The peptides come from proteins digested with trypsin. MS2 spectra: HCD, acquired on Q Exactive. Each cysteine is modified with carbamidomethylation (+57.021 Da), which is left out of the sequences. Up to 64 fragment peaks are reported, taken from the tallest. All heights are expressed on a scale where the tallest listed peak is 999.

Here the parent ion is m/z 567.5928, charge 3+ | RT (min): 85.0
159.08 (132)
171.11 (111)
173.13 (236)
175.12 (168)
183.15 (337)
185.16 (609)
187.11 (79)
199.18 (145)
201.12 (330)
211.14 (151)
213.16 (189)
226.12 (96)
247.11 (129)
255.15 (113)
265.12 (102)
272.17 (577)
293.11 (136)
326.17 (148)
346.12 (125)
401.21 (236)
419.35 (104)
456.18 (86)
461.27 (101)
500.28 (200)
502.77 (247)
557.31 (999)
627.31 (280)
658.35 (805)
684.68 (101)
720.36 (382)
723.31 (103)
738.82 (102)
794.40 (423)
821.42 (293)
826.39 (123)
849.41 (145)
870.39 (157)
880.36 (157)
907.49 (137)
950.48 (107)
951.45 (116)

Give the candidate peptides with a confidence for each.
LSEEEYEYTGVEPR
Probability: 99%

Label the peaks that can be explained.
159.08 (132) TG internal
171.11 (111) ?
173.13 (236) a_2+
175.12 (168) y_1+
183.15 (337) ?
185.16 (609) ?
187.11 (79) ?
199.18 (145) ?
201.12 (330) b_2+
211.14 (151) ?
213.16 (189) ?
226.12 (96) ?
247.11 (129) YT-H2O internal
255.15 (113) y_2-NH3+
265.12 (102) YT internal
272.17 (577) y_2+
293.11 (136) EY internal
326.17 (148) VEP internal
346.12 (125) SEE internal
401.21 (236) y_3+
419.35 (104) ?
456.18 (86) YEY internal
461.27 (101) ?
500.28 (200) y_4+
502.77 (247) ?
557.31 (999) y_5+
627.31 (280) ?
658.35 (805) y_6+
684.68 (101) ?
720.36 (382) ?
723.31 (103) ?
738.82 (102) ?
794.40 (423) ?
821.42 (293) y_7+
826.39 (123) ?
849.41 (145) ?
870.39 (157) ?
880.36 (157) b_7+
907.49 (137) ?
950.48 (107) ?
951.45 (116) ?

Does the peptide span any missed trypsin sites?
None.

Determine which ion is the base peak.
At m/z 557.31: y_5+, corresponding to the last 5 residues (GVEPR), charge 1+.

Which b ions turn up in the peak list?
b2 and b7.